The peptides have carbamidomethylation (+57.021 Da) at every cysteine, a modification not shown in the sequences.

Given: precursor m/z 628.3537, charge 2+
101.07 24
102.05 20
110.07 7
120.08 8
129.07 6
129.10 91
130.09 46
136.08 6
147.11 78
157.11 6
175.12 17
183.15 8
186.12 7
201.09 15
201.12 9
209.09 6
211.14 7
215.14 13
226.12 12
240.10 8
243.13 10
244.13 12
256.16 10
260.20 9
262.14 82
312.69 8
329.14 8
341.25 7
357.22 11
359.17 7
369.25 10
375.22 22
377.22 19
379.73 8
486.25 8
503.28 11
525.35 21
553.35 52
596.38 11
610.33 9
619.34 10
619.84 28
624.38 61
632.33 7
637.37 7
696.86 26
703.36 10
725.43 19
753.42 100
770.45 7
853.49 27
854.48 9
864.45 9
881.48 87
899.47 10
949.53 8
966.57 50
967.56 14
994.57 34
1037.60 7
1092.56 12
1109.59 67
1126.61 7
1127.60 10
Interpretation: RLSPVAEQLDK
Assignment confidence: 99%
Modifications: none | Chemical formula: C54H94N16O18 | Error: -0.3 ppm | Matched intensity: 79% | Bond coverage: 7 of 10 | Order not fixed by the main ion series: R1-S3, P4-V5
Peaks accounted for:
mz,ion
101.07,immonium Q
102.05,immonium E
129.10,y1-H2O
130.09,y1-NH3
147.11,y1
201.09,internal AE
201.12,internal LS
244.13,y2-H2O
262.14,y2
312.69,b6++
329.14,internal AEQ
357.22,b3
375.22,y3
377.22,b7++
486.25,y4-NH3
503.28,y4
525.35,a5
553.35,b5
619.34,prec-H2O++
619.84,prec-NH3++
624.38,b6
632.33,y5
703.36,y6
725.43,a7
753.42,b7
853.49,a8
864.45,b8-NH3
881.48,b8
899.47,y8
966.57,a9
994.57,b9
1092.56,b10-NH3
1109.59,b10

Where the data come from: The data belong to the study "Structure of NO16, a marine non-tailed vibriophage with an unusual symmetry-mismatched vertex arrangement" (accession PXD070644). The study covers Vibrio anguillarum and Elsinorevirus NO16. Conditions of this sample: strain: NO16; material: purified virions; extract: S-Trap trypsin digestion; genome: MH730557. Digested with trypsin. Instrument: Orbitrap Exploris 240, HCD.